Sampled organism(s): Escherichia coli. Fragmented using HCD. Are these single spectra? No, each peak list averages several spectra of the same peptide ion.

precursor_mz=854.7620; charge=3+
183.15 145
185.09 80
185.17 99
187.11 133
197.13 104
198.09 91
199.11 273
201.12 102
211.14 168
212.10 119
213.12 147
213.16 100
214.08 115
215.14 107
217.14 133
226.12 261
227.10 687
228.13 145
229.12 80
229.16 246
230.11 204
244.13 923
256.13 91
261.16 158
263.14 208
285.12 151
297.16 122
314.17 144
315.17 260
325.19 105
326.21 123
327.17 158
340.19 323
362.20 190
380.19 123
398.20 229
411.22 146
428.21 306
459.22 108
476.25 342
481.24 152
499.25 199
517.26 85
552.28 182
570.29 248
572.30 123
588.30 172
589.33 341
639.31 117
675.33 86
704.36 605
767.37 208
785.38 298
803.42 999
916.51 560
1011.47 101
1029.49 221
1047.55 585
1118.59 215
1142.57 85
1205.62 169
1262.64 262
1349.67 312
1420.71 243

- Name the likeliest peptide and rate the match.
  TAAATTASQPEIASGSAMIVDLNTNK - high

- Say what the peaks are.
  185.17 (int(IV-CO)), 199.11 (int(PE-CO)), 201.12 (int(DL-CO)), 213.16 (int(IV)), 226.12 (b_3-H2O), 227.10 (int(PE)), 228.13 (int(LN)), 229.12 (int(DL)), 230.11 (y_4-NH3++), 244.13 (b_3), 261.16 (y_2), 297.16 (b_4-H2O), 314.17 (int(EIA)), 315.17 (b_4), 340.19 (int(PEI)), 362.20 (y_3), 398.20 (b_5-H2O), 411.22 (int(PEIA)), 459.22 (y_4-NH3), 476.25 (y_4), 499.25 (b_6-H2O), 517.26 (b_6), 570.29 (b_7-H2O), 572.30 (y_5-NH3), 588.30 (b_7), 589.33 (y_5), 675.33 (b_8), 704.36 (y_6), 785.38 (b_9-H2O), 803.42 (y_7), 916.51 (y_8), 1011.47 (b_11-H2O), 1029.49 (b_11), 1047.55 (y_9), 1118.59 (y_10), 1142.57 (b_12), 1205.62 (y_11), 1262.64 (y_12), 1349.67 (y_13), 1420.71 (y_14)

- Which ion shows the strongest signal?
  m/z 803.42 corresponds to y_7, i.e. the last 7 residues (VDLNTNK), charge 1+.

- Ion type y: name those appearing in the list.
  y2, y3, y4, y5, y6, y7, y8, y9, y10, y11, y12, y13 and y14.